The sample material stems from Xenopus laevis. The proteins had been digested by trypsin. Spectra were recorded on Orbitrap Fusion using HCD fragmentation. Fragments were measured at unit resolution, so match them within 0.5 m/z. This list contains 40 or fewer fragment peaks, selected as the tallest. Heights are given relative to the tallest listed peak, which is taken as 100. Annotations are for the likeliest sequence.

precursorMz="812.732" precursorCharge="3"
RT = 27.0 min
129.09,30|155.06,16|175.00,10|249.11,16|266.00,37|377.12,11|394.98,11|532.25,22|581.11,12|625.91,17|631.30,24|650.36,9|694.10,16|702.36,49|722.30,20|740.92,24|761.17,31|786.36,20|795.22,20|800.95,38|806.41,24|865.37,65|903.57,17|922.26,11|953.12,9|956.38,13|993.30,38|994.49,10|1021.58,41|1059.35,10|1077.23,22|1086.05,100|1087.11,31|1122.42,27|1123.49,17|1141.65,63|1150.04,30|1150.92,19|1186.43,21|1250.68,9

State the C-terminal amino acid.
Arginine (R)

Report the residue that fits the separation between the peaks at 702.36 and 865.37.
The gap amounts to 163.01; the matching residue is tyrosine (Y) at residue mass 163.06.

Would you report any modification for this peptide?
None.

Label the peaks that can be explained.
175.00  y1+
532.25  y4+
631.30  y5+
702.36  y6+
865.37  y7+
1250.68  y10+
625.91  y10++
740.92  y12++
1021.58  y17++
1086.05  y18++
1150.04  y19++
266.00  b2+
394.98  b3+
581.11  b5+
694.10  b6+
956.38  b8+
1186.43  b10+
722.30  b12++
786.36  b13++
903.57  b15++
953.12  b16++
249.11  b2-NH3+
377.12  b3-H2O+
993.30  y16++ or y8+
1122.42  y9+ or b19-H2O++

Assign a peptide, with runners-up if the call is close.
1. HQEGEIFDTEKEKYAVTQQR, probability 99%

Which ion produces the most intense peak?
m/z 1086.05 is identified as y18++, representing the last 18 residues (EGEIFDTEKEKYAVTQQR), charge 2+.

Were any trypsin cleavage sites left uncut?
2; cleavage was missed after K11 and K13.

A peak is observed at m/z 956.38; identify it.
The signal at m/z 956.38 is annotated b8+: the first 8 residues (HQEGEIFD), charge 1+.

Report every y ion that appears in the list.
y1, y4, y5, y6, y7, y10, y12, y17, y18 and y19.